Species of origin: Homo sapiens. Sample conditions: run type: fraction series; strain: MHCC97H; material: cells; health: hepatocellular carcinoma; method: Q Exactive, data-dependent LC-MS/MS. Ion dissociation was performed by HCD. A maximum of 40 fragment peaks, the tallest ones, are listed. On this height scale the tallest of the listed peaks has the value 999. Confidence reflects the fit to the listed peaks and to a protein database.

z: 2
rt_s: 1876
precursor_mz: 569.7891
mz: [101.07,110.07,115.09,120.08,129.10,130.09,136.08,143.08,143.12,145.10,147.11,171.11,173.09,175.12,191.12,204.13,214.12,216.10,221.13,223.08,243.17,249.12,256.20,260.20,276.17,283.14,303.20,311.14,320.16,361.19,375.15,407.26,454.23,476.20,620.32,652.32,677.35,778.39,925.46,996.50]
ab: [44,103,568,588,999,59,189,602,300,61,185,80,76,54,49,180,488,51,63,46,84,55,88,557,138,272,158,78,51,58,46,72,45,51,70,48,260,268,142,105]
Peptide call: [+43.0058]-VAFTGSTEVGK [almost certain, 99%]
Molecular formula: C49H79N13O18
Mass error: -2.6 ppm
Backbone bonds with an ion: 8 of 10
From protein: Aldehyde dehydrogenase 1A1 (ALDH1A1, P00352)
Residues: 242-252
Measured neutral mass: 1137.564 Da
Order not shown by the fragments: S6-E8
What each peak is: 129.10 = y1-H2O, 143.08 = b1, 120.08 = Imm-F, 115.09 = a1, 214.12 = b2, 778.39 = y8, 677.35 = y7, 147.11 = y1, 204.13 = y2, 303.20 = y3, 925.46 = y9, 996.50 = y10, 620.32 = y6, 221.13 = internal FT-CO, 130.09 = y1-NH3, 361.19 = b3, 249.12 = internal FT, 320.16 = internal AFT, 375.15 = internal GSTE, 454.23 = y9-H2O 2+